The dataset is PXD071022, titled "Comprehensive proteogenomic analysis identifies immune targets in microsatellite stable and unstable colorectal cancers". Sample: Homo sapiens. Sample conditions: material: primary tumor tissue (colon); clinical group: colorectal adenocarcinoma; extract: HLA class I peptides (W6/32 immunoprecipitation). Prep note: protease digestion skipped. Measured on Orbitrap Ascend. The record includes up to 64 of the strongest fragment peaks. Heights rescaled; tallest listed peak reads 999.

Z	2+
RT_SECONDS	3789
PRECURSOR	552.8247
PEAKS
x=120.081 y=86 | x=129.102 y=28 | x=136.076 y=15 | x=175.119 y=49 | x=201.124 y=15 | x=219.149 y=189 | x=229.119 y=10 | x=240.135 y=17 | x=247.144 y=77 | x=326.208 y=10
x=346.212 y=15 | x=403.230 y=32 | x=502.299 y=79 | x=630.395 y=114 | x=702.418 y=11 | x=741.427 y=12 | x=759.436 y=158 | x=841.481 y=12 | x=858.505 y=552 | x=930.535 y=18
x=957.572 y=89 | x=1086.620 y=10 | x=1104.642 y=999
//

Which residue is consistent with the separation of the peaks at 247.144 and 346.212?
Measured gap 99.068 versus residue mass 99.068: a match to valine (V).

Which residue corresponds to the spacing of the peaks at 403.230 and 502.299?
A gap of 99.069 fits valine (V), residue mass 99.068.

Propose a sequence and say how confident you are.
FVVEKVLDR, high

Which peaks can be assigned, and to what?
y1 +R 175.119 | y3 +LD 403.230 | y4 +V 502.299 | y5 +K 630.395 | y6 +E 759.436 | y7 +V 858.505 | y8 +V 957.572 | b2 +FV 247.144 | b3 +V 346.212 | b6 +EKV 702.418 | b8 +LD 930.535 | y6-H2O 741.427 | y7-NH3 841.481 | a2 219.149 | parent 1104.642 | internal VE-CO 201.124 | internal VE 229.119 | immonium F 120.081

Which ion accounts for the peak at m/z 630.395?
The peak at m/z 630.395 comes from y5, that is, the last 5 residues (KVLDR), charge 1+.

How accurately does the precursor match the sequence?
Expected m/z 552.8242; deviation +0.9 ppm.